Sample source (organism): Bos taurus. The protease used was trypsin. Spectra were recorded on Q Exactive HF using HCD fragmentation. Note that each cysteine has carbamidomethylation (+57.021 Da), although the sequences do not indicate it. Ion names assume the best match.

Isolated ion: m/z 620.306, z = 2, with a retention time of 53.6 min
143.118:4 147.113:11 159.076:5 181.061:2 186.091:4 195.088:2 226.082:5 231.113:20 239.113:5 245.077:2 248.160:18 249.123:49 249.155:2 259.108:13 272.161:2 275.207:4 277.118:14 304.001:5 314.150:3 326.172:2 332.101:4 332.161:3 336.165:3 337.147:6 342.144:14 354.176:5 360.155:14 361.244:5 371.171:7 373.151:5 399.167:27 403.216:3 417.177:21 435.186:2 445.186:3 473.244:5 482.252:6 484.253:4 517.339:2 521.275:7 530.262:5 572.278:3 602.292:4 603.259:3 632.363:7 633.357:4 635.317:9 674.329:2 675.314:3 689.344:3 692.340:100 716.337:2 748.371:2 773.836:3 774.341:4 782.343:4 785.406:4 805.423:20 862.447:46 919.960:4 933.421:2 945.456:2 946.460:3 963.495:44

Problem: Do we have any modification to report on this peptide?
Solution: Negative.

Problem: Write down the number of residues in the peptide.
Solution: Its length is 11 residues.

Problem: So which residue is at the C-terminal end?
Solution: K, lysine.

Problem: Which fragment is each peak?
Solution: y1 (147.113) | y2 (248.160) | y3 (361.244) | y4 (521.275) | y5 (635.317) | y6 (692.340) | y7 (805.423) | y7²⁺ (403.216) | y8 (862.447) | y9 (963.495) | y9²⁺ (482.252) | b2 (277.118) | b4 (435.186) | y6-H2O (674.329) | y6-NH3 (675.314) | y9-NH3 (946.460) | y9-H2O²⁺ (473.244) | b2-H2O (259.108) | b3-H2O (360.155) | b4-H2O (417.177) | b5-H2O (530.262) | a2 (249.123) | internal-TG (159.076) | internal-TGL (272.161) | internal-GNC (332.101) | internal-LGNC (445.186)

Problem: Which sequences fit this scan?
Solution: EFTGLGNCITK, probability 0.99

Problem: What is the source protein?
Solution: ADP/ATP translocase 1 (SLC25A4, P02722), residues 153 to 163 (shared; other genes: 1).

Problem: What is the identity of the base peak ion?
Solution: The ion y6 accounts for m/z 692.340: the last 6 residues (GNCITK), charge 1+.